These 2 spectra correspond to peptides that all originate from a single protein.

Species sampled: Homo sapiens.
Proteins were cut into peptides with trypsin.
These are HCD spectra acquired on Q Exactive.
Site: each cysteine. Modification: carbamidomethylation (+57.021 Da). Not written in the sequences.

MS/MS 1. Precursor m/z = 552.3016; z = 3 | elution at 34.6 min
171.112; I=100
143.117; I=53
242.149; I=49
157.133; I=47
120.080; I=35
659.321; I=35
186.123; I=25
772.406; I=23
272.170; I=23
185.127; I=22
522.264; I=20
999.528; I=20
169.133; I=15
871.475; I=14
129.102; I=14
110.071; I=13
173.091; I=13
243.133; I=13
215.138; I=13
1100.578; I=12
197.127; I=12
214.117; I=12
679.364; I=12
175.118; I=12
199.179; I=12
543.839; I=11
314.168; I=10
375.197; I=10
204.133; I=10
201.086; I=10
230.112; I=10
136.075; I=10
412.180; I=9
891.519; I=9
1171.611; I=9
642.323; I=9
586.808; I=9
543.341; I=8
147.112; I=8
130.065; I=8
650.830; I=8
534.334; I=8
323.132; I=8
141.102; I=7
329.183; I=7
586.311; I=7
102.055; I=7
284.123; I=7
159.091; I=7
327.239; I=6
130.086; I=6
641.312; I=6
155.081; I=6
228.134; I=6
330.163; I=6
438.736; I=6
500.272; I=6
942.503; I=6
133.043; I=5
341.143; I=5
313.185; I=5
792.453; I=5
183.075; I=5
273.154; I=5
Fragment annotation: y1 +K = 147.112, y2 +G = 204.133, y4 +GN = 375.197, y5 +F = 522.264, y6 +H = 659.321, y6²⁺ = 330.163, y7 +I = 772.406, y8 +V = 871.475, y9 +A = 942.503, y10 +G = 999.528, y10²⁺ = 500.272, y11 +T = 1100.578, y12 +A = 1171.611, y12²⁺ = 586.311, y13²⁺ +E = 650.830, b2 +VA = 171.112, b3 +A = 242.149, y1-H2O = 129.102, y1-NH3 = 130.086, y2-H2O = 186.123, y13-NH3²⁺ = 642.323, a2 = 143.117, internal AT-H2O = 155.081, internal AI-CO = 157.133, internal AT = 173.091, internal EA-H2O = 183.075, internal AI = 185.127, internal EA = 201.086, internal IE-CO = 215.138, internal GAV = 228.134, internal ATG = 230.112, internal IE = 243.133, internal AIE = 314.168, internal TGAV = 329.183, E immonium = 102.055, H immonium = 110.071, F immonium = 120.080, y12²⁺ M+1 = 586.808
ID: VAAIEATGAVIHFGNGK
Estimated confidence: very strong, 99%

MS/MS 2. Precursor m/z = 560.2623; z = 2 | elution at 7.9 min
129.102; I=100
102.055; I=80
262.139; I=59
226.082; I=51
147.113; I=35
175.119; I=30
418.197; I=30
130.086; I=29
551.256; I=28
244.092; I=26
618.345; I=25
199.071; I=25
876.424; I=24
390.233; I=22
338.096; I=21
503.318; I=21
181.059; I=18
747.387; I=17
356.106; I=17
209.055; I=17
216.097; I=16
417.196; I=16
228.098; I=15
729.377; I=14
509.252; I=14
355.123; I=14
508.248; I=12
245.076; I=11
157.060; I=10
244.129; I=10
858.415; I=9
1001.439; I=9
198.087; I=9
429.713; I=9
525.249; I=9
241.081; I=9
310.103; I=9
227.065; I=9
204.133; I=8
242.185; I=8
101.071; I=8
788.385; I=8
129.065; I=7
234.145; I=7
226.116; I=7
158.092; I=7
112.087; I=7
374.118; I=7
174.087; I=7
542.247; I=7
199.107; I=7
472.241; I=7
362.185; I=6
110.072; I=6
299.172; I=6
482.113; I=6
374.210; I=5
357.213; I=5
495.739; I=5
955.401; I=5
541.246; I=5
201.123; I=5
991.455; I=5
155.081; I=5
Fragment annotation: y1 +K = 147.113, y2 +D = 262.139, y3 +K = 390.233, y4 +L = 503.318, y5 +D = 618.345, y6 +E = 747.387, y7 +E = 876.424, y8²⁺ +N = 495.739, b2 +EN = 244.092, y1-H2O = 129.102, y1-NH3 = 130.086, y2-H2O = 244.129, y6-H2O = 729.377, y7-H2O = 858.415, y7-H2O²⁺ = 429.713, b2-H2O = 226.082, b2-NH3 = 227.065, b3-H2O = 355.123, b3-NH3 = 356.106, b8-H2O = 955.401, a1 = 102.055, a2 = 216.097, precursor-H2O²⁺ = 551.256, internal LK = 242.185, internal ED = 245.076, internal DLK = 357.213, internal EED = 374.118, internal DLKD = 472.241
ID: ENEEDLKDK
Estimated confidence: very strong, 99%

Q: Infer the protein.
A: Dynein axonemal assembly factor 5 (DNAAF5, Q86Y56).

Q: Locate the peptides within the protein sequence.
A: VAAIEATGAVIHFGNGK (225-241), ENEEDLKDK (319-327).

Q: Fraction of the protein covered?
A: Coverage 3% (26/855 residues).